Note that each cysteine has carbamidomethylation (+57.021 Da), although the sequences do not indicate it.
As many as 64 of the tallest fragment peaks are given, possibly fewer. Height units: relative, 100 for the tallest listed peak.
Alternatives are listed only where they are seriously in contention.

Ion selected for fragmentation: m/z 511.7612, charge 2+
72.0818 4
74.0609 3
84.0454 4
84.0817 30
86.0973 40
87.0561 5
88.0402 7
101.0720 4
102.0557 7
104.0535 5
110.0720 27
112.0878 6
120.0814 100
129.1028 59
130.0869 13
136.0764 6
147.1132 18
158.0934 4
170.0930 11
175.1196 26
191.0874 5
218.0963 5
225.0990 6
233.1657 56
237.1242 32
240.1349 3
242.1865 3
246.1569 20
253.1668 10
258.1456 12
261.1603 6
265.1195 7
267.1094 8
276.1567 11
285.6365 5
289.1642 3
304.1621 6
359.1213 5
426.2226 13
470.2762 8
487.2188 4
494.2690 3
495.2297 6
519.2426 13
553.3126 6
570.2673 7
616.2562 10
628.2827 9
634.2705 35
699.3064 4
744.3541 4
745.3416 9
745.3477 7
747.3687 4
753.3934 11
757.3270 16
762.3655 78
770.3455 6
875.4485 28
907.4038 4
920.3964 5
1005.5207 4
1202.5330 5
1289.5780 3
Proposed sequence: FLKDNEEK
Posterior probability: 0.99
Lower-ranked matches: none
Modifications: none
Elemental formula: C45H71N11O16
Calculated mass: 1021.5080 Da
Precursor mass error: -0.2 ppm
Intensity explained: 63%
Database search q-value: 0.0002
Neutral mass: 1021.508 Da
Assigned peaks: immonium E-H2O = 84.0454, immonium K-NH3 = 84.0817, immonium L/I = 86.0973, immonium N = 87.0561, immonium D = 88.0402, immonium E = 102.0557, immonium F = 120.0814, y1-H2O = 129.1028, y1-NH3 = 130.0869, y1 = 147.1132, a2 = 233.1657, int. LK = 242.1865, y2-H2O = 258.1456, b2 = 261.1603, y2 = 276.1567, int. DNE = 359.1213, int. KDNE = 487.2188, y4 = 519.2426, y5-H2O = 616.2562, y5 = 634.2705, y6-H2O = 744.3541, y6-NH3 = 745.3416, b6 = 747.3687, y6 = 762.3655, y7 = 875.4485

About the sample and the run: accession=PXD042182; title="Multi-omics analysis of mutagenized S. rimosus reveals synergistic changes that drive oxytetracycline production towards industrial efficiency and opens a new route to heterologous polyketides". Sampled organism(s): Streptomyces rimosus subsp. rimosus. Recorded for this sample: material: cells. Peptides were produced with trypsin as the protease. Recorded on Q Exactive HF. Where isotope peaks gave a fragment's charge, it was converted to its singly charged m/z.